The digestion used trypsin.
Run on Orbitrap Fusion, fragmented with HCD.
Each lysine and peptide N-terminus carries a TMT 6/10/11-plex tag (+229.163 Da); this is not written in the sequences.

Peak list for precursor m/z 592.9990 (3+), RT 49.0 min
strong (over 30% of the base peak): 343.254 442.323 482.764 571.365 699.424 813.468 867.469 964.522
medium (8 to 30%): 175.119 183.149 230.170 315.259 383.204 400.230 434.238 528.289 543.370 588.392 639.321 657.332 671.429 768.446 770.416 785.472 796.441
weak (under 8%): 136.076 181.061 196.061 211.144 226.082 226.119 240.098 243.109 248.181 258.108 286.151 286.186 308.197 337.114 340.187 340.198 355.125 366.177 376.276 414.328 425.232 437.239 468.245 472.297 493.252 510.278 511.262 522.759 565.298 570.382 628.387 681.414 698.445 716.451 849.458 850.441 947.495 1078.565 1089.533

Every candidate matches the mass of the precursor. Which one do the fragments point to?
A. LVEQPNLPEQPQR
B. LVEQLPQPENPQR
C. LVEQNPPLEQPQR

Answer: C

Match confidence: confident
Fragment matches: y1 175.119, PL-CO internal 183.149, PL internal 211.144, QP internal 226.119, tag ion 230.170, EQ-H2O internal 240.098, QN internal 243.109, EQ internal 258.108, y2-NH3 286.151, PPL internal 308.197, a1 315.259, PLE internal 340.187, b1 343.254, y3-NH3 383.204, y3 400.230, a2 414.328, y7-H2O++ 425.232, y7++ 434.238, PPLE internal 437.239, b2 442.323, PLEQ internal 468.245, y8++ 482.764, y4-H2O 510.278, y4-NH3 511.262, y4 528.289, a3 543.370, PPLEQ internal 565.298, b3 571.365, y5-H2O 639.321, y5 657.332, a4 671.429, b4-H2O 681.414, b4 699.424, y6 770.416, a5 785.472, b5-NH3 796.441, b5 813.468, y7-H2O 849.458, y7-NH3 850.441, y7 867.469, y8-NH3 947.495, y8 964.522, y9 1078.565